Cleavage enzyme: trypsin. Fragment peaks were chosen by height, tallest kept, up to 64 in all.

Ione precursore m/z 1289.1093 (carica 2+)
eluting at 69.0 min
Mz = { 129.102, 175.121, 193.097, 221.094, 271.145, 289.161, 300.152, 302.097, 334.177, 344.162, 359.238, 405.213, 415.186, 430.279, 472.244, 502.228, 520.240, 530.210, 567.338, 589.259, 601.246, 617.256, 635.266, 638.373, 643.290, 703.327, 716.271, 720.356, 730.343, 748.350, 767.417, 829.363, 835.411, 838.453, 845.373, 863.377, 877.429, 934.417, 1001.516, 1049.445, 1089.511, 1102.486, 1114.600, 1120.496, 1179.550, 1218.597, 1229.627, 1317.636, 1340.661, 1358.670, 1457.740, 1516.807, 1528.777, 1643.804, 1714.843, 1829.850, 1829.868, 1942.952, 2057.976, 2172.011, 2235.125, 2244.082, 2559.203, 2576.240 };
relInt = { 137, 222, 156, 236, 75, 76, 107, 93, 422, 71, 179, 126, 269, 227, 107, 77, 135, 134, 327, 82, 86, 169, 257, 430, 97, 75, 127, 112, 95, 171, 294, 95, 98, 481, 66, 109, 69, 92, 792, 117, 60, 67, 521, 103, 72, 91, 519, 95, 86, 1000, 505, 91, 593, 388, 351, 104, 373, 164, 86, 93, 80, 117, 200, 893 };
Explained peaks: no assignments
Match: unknown
Neutral mass: 2576.204 Da